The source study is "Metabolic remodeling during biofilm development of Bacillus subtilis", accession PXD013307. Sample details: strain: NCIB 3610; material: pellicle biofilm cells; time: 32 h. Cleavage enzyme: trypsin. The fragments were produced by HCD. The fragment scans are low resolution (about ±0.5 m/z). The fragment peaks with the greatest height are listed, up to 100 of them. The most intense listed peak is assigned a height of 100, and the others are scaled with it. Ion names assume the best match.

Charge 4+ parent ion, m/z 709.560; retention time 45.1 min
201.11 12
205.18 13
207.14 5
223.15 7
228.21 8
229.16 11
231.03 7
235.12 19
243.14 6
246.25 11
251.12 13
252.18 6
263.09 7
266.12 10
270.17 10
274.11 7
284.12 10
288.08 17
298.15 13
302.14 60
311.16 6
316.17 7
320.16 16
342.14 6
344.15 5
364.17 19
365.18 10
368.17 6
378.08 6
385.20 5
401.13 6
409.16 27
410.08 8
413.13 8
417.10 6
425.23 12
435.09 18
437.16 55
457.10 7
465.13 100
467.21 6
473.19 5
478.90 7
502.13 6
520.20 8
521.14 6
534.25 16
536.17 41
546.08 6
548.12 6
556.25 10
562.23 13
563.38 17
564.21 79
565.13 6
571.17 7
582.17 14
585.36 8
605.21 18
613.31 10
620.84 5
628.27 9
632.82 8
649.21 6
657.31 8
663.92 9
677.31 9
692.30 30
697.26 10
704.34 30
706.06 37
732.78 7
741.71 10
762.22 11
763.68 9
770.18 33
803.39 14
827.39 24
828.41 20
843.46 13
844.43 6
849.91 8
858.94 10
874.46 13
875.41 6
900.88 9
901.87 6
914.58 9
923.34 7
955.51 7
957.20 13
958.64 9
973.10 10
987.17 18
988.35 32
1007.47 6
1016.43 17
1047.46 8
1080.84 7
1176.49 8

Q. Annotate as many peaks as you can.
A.
425.23	y3
562.23	y4
1047.46	y9
1176.49	y10
657.31	y11²⁺
706.06	y12²⁺
741.71	y13²⁺
770.18	y14²⁺
843.46	y15²⁺
900.88	y16²⁺
958.64	y17²⁺
987.17	y18²⁺
763.68	y20³⁺
205.18	b2
320.16	b3
435.09	b4
548.12	b5
677.31	b6
858.94	b23³⁺
302.14	b3-H2O
417.10	b4-H2O
704.34	b13-H2O²⁺
762.22	y6 or b14²⁺

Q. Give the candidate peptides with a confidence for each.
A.
1) GFDDIEWGDDFGAPHETAIAEHYDK (confidence 99%)

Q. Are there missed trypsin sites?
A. No site was missed.

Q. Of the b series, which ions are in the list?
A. b2, b3, b4, b5, b6 and b23.

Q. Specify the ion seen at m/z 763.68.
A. The ion observed at m/z 763.68 is y20³⁺. It represents the last 20 residues (EWGDDFGAPHETAIAEHYDK), charge 3+.

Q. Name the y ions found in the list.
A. y3, y4, y9, y10, y11, y12, y13, y14, y15, y16, y17, y18 and y20.